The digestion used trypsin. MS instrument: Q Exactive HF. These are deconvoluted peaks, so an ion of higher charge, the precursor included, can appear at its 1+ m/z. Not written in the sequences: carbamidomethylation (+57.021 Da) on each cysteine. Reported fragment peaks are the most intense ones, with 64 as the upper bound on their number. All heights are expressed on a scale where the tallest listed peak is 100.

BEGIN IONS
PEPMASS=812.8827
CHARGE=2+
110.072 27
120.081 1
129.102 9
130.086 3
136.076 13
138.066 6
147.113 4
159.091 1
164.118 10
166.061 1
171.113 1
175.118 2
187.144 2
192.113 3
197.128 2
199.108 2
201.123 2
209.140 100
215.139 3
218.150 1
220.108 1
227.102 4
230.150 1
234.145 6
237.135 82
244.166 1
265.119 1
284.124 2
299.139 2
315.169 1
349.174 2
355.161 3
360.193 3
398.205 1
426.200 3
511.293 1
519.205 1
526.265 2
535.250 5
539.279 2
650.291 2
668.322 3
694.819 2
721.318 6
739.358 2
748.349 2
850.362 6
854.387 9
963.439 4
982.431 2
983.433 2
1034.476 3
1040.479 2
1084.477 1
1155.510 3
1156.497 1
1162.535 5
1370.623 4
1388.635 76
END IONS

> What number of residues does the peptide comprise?
The peptide has 15 residues.

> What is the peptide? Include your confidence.
HVPEGAALEADWN[Deamidated]SK
How sure: 98%
Also possible: none

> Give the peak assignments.
y1 +K = 147.113, y2 +S = 234.145, y3 +N[Deamidated] = 349.174, y4 +W = 535.250, y6 +AD = 721.318, y7 +E = 850.362, y8 +L = 963.439, y9 +A = 1034.476, y11 +GA = 1162.535, y13 +PE = 1388.635, y13^2 = 694.819, b2 +HV = 237.135, y1-H2O = 129.102, y1-NH3 = 130.086, y13-H2O = 1370.623, a2 = 209.140, internal VP = 197.128, internal PE-CO = 199.108, internal PE = 227.102, internal PEG = 284.124, internal PEGA = 355.161, internal PEGAA = 426.200, internal PEGAAL = 539.279, imm. H = 110.072, imm. W = 159.091

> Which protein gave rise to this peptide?
transketolase (LOC100837200, I1H1V5), residues 377 to 391.